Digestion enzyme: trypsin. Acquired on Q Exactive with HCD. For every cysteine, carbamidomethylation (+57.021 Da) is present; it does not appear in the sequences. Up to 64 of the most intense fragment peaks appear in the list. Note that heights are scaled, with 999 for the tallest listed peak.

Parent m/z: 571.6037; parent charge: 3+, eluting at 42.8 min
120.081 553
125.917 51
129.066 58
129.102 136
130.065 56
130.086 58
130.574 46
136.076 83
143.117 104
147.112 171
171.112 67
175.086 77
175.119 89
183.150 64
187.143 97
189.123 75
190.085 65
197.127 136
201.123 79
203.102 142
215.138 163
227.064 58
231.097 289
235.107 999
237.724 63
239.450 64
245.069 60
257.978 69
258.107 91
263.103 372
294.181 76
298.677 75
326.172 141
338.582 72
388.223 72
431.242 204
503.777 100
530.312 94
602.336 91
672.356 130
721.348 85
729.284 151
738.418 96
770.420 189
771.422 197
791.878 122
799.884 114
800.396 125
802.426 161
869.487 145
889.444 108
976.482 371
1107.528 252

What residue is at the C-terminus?
Lysine, i.e. K.

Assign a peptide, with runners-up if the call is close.
DFLTEMSSGSQVHFK [99%]

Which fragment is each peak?
120.081 imm(F), 129.102 y1-18, 130.086 y1-17, 147.112 y1, 187.143 int(LT-28), 197.127 int(LT-18), 203.102 int(TE-28), 215.138 int(LT), 231.097 int(TE), 235.107 a2, 263.103 b2, 294.181 y2, 431.242 y3, 530.312 y4, 802.426 y7, 889.444 y8, 976.482 y9, 1107.528 y10

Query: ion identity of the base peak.
Peak at m/z 235.107, assigned a2: the first 2 residues (DF), charge 1+, minus CO.